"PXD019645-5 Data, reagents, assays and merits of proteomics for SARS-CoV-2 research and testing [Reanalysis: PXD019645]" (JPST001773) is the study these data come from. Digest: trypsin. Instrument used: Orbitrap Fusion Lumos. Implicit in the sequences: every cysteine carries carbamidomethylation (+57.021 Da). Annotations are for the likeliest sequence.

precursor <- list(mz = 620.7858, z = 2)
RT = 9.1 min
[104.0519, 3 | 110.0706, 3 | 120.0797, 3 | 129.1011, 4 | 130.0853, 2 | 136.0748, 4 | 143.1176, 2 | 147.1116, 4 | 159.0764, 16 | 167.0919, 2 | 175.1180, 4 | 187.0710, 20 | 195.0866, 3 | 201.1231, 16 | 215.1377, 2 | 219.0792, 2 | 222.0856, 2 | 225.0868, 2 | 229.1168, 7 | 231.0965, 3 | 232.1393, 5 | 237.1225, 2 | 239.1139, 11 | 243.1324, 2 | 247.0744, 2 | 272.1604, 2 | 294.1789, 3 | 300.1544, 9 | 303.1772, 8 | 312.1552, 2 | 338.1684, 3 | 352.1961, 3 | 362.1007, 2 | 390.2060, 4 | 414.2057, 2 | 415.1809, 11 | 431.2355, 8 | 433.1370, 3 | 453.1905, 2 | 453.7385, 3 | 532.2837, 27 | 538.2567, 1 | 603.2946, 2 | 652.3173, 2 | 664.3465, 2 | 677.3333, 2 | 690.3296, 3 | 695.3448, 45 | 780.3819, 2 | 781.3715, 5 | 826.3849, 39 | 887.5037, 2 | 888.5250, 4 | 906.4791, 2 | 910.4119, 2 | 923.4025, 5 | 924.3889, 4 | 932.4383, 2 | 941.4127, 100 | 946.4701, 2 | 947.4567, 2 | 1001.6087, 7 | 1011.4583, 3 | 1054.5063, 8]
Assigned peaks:
| m/z | ion |
|---|---|
| 941.4127 | y8 |
| 695.3448 | y6 |
| 826.3849 | y7 |
| 532.2837 | y5 |
| 187.0710 | b2 |
| 159.0764 | a2 |
| 201.1231 | internal ID-28 |
| 415.1809 | b4 |
| 300.1544 | b3 |
| 303.1772 | y3 |
| 431.2355 | y4 |
| 229.1168 | internal ID |
| 232.1393 | y2 |
| 923.4025 | y8-18 |
| 175.1180 | y1 |
| 924.3889 | y8-17 |
| 136.0748 | Imm-Y |
| 104.0519 | Imm-M |
| 272.1604 | a3 |
| 414.2057 | y4-17 |
| 219.0792 | internal DM-28 |
| 247.0744 | internal DM |
| 677.3333 | y6-18 |
Rank 1: DAIDMYTQAGR, 0.99
Monoisotopic mass: 1239.5554 Da
Precursor error: +1.3 ppm
Matched intensity: 74%
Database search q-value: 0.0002
Observed mass: 1239.557 Da